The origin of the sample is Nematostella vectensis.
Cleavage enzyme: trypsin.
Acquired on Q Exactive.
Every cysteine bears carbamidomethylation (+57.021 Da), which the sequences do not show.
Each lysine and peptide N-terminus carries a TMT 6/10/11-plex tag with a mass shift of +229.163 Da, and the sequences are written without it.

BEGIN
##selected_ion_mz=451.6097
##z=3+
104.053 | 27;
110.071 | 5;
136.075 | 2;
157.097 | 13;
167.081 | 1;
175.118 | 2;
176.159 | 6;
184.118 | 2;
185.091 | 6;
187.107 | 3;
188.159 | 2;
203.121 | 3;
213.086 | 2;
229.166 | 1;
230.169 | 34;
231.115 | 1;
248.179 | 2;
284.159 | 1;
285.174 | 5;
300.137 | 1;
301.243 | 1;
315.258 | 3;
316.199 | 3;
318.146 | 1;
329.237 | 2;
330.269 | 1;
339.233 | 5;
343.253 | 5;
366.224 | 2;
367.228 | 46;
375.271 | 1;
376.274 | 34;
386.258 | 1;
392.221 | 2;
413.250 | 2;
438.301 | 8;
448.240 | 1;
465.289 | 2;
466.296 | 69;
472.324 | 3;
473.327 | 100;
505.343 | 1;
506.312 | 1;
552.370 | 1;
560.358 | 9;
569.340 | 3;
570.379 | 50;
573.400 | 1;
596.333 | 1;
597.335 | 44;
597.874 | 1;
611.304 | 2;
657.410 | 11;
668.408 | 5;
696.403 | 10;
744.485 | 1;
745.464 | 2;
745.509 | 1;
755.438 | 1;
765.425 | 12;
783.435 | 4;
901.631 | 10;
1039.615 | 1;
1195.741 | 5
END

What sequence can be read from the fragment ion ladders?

Taking the precursor at m/z 451.6097 with its charge of 3+, we get a neutral mass of 1351.807 Da.

y-ion ladder, read starting at the C-terminus, from H2O plus a proton (19.018):
y1 376.274: +357.256 = K(+229.16)
y2 473.327: +97.053 = P
y3 570.379: +97.052 = P
y4 657.410: +87.031 = S
Last y ion to whole peptide (MH+): 695.40 = a gap, left open

b ions: N-terminus first, starting mass one proton (1.007):
b1 367.228: +366.221 = H with the terminal +229.16
b2 466.296: +99.068 = V
b3 597.335: +131.039 = M
b4 696.403: +99.068 = V
b5 783.435: +87.032 = S
Spacing between the final b ion and MH+ minus water: 551.37 = a gap, left open

Peptide matched to the spectrum: HVMVSPPK, computed mass 1351.805 Da.

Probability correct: 99%
Fragment ions: 104.053 imm M | 110.071 imm H | 157.097 SP-28 internal | 167.081 SP-18 internal | 184.118 b1^2 | 185.091 SP internal | 187.107 VS internal | 203.121 VM-28 internal | 230.169 cleaved tag | 231.115 VM internal | 284.159 VSP internal | 300.137 MVS-18 internal | 318.146 MVS internal | 339.233 a1 | 367.228 b1 | 376.274 y1 | 392.221 b5^2 | 438.301 a2 | 466.296 b2 | 473.327 y2 | 552.370 y3-18 | 569.340 a3 | 570.379 y3 | 597.335 b3 | 657.410 y4 | 668.408 a4 | 696.403 b4 | 755.438 a5 | 765.425 b5-18 | 783.435 b5